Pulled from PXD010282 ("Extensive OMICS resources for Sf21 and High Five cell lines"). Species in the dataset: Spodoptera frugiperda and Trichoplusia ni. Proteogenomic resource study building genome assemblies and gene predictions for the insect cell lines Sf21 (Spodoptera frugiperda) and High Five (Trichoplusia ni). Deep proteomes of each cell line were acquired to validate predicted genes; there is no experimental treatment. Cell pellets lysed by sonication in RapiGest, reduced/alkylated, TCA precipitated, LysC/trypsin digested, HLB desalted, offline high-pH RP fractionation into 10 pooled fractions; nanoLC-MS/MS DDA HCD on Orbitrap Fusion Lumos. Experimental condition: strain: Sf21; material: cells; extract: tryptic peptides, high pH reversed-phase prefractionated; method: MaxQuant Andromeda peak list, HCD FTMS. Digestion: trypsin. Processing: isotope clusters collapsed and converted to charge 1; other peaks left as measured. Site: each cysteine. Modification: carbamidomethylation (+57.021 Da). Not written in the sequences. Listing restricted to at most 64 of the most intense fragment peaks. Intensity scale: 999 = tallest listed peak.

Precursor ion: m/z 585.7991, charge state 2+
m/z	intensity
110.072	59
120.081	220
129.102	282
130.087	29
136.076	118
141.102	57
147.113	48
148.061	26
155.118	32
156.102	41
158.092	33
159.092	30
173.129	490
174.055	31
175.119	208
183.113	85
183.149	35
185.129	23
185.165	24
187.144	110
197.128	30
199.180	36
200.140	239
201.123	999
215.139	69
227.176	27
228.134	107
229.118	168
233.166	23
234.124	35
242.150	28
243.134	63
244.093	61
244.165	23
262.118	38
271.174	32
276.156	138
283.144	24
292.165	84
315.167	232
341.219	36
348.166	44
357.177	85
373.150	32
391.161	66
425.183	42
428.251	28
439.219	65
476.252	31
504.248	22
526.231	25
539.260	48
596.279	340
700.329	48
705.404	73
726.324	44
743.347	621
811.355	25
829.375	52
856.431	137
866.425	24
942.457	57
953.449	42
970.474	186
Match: SLNIFGSSW[Trp->Kynurenin]R
Probability correct: 0.90
Modifications: oxidation to kynurenine on W9; Elemental formula: C52H79N15O16; Calculated mass: 1169.5829 Da; Precursor error: +0.6 ppm; Bond coverage: 6 of 9; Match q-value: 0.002; Order taken from the database: S1-L2, S7-W9
Assigned peaks:
120.081: F immonium
158.092: y1-NH3
159.092: W immonium
173.129: a2
175.119: y1
183.113: b2-H2O
200.140: int LN-CO
201.123: b2
228.134: int LN
315.167: b3
341.219: int LNI
348.166: y2-NH3
428.251: b4
539.260: y4
596.279: y5
726.324: y6-NH3
743.347: y6
856.431: y7
953.449: y8-NH3
970.474: y8